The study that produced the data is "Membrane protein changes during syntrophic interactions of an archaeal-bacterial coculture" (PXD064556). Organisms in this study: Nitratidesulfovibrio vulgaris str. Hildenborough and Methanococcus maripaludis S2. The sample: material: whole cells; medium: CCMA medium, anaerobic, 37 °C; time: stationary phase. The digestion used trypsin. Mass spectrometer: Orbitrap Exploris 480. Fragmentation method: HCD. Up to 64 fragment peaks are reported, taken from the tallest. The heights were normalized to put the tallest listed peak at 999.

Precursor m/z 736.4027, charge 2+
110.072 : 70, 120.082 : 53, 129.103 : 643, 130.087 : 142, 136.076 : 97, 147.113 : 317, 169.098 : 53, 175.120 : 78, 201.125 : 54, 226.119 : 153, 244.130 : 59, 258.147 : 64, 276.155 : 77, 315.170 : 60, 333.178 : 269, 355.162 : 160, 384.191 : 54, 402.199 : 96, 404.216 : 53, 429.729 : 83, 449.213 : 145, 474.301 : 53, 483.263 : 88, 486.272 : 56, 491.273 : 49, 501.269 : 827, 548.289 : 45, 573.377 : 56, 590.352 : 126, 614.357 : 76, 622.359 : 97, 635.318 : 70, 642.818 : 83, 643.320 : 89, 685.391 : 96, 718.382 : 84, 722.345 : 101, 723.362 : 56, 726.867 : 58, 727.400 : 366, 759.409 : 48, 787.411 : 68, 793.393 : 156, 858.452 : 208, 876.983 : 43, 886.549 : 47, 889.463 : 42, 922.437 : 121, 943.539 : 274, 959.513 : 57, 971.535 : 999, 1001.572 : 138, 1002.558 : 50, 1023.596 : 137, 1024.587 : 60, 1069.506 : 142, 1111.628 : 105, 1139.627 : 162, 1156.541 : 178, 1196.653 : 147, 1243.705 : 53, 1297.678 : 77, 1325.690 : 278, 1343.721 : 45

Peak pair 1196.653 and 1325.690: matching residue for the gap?
The spacing of 129.037 matches glutamate (E), whose residue mass is 129.043.

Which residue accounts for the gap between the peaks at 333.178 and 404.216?
Here the gap is 71.038, a match for alanine (A) with its residue mass of 71.037.

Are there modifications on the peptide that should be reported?
Nope.

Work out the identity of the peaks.
147.113 y1 | 276.155 y2 | 333.178 y3 | 404.216 y4 | 501.269 y5 | 614.357 y6 | 685.391 y7 | 1023.596 y10 | 590.352 y11(2+) | 449.213 b3 | 787.411 b6 | 858.452 b7 | 429.729 b7(2+) | 971.535 b8 | 486.272 b8(2+) | 1139.627 b10 | 1196.653 b11 | 1325.690 b12 | 129.103 y1-H2O | 130.087 y1-NH3 | 258.147 y2-H2O | 315.170 y3-H2O | 483.263 y5-H2O | 943.539 a8 | 1111.628 a10 | 727.400 precursor-H2O(2+) | 169.098 PA internal | 226.119 PQ internal | 355.162 PAGE internal | 136.076 immonium Y

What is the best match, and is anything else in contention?
YERPQIALPAGEK
Posterior probability: 99%

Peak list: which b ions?
b3, b6, b7, b8, b10, b11 and b12.

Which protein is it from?
Cytochrome c family protein (DVU_1288, Q72CJ5, Nitratidesulfovibrio vulgaris), residues 31 to 43.

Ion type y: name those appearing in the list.
y1, y2, y3, y4, y5, y6, y7, y10 and y11.

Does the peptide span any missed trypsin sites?
None were missed.